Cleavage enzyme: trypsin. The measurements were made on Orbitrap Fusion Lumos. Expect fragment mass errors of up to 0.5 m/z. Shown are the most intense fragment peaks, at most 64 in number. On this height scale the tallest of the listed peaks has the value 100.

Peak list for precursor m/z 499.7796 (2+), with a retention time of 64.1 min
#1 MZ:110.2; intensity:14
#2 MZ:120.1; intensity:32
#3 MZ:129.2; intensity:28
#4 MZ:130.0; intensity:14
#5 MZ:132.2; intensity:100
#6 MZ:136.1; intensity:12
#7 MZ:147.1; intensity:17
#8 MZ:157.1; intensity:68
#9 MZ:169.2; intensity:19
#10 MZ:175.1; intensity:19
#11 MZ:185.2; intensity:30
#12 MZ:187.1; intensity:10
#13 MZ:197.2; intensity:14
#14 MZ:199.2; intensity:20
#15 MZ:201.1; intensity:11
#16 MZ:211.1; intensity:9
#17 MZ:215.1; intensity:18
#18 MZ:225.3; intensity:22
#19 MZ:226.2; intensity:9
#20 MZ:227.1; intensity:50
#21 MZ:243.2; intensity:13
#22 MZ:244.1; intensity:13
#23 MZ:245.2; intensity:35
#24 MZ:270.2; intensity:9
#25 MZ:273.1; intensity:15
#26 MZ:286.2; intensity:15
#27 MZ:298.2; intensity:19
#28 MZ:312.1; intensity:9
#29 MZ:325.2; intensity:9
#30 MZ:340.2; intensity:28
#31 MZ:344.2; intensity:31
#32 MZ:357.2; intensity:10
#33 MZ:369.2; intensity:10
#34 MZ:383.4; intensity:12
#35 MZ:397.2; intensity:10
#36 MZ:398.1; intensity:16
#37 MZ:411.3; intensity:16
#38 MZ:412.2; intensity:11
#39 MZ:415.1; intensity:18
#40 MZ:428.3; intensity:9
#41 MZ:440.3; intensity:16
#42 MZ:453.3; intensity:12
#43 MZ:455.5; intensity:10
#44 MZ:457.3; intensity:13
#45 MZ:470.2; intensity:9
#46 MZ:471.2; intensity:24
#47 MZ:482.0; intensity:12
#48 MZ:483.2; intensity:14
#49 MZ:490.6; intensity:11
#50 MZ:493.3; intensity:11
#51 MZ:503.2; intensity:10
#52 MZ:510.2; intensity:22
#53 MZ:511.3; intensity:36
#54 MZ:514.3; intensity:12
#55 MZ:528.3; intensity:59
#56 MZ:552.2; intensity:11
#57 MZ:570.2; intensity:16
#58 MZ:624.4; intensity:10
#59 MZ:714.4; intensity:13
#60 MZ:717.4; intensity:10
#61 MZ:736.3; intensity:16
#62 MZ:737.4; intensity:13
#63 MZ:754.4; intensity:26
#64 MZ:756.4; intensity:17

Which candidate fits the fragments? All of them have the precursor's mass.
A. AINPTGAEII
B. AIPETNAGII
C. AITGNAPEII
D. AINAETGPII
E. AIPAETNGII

Answer C: AITGNAPEII. How many b and y ions match? 4 for A, 6 for B, 8 for C, 4 for D and 6 for E.

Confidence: very high
Fragment matches: 132.2 -> y1 | 245.2 -> y2 | 471.2 -> y4 | 185.2 -> b2 | 286.2 -> b3 | 528.3 -> b6 | 754.4 -> b8 | 227.1 -> y2-H2O | 453.3 -> y4-H2O | 325.2 -> b4-H2O | 511.3 -> b6-NH3 | 736.3 -> b8-H2O | 157.1 -> a2